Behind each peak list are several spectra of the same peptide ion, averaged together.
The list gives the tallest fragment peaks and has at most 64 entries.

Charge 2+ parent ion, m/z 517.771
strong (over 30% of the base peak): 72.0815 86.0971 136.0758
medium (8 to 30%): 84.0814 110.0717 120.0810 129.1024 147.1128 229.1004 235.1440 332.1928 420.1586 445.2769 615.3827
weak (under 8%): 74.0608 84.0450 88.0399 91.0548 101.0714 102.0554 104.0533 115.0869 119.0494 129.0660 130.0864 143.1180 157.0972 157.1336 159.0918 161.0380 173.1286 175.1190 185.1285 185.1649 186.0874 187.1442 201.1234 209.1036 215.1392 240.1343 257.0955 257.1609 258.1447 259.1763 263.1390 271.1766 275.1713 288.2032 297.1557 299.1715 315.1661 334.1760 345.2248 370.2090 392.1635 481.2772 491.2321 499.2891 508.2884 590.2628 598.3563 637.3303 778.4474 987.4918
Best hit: C[Pyro-carbamidomethyl]IYVAIGQK
Confidence in the match: 99%
Theoretical neutral mass: 1033.5267 Da
Share of listed intensity explained: 80%
Backbone bonds with an ion: 6 of 8
Protein match: ATP synthase subunit alpha (atpA, P0ABB0)
Protein positions: 193-201
Peaks accounted for: 72.0815 -> imm. V | 84.0450 -> imm. Q-NH3 | 84.0814 -> imm. K-NH3 | 86.0971 -> imm. L/I | 101.0714 -> imm. Q | 129.1024 -> y1-H2O | 130.0864 -> y1-NH3 | 136.0758 -> imm. Y | 147.1128 -> y1 | 157.1336 -> AI-CO internal | 185.1285 -> AI internal | 186.0874 -> GQ internal | 229.1004 -> a2 | 235.1440 -> YV-CO internal | 257.0955 -> b2 | 257.1609 -> y2-H2O | 258.1447 -> y2-NH3 | 263.1390 -> YV internal | 275.1713 -> y2 | 299.1715 -> IGQ internal | 315.1661 -> y3-NH3 | 332.1928 -> y3 | 334.1760 -> YVA internal | 370.2090 -> AIGQ internal | 392.1635 -> a3 | 420.1586 -> b3 | 445.2769 -> y4 | 499.2891 -> y5-NH3 | 590.2628 -> b5 | 598.3563 -> y6-NH3 | 615.3827 -> y6 | 778.4474 -> y7

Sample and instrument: The sample was taken from Escherichia coli. Fragmentation type: HCD.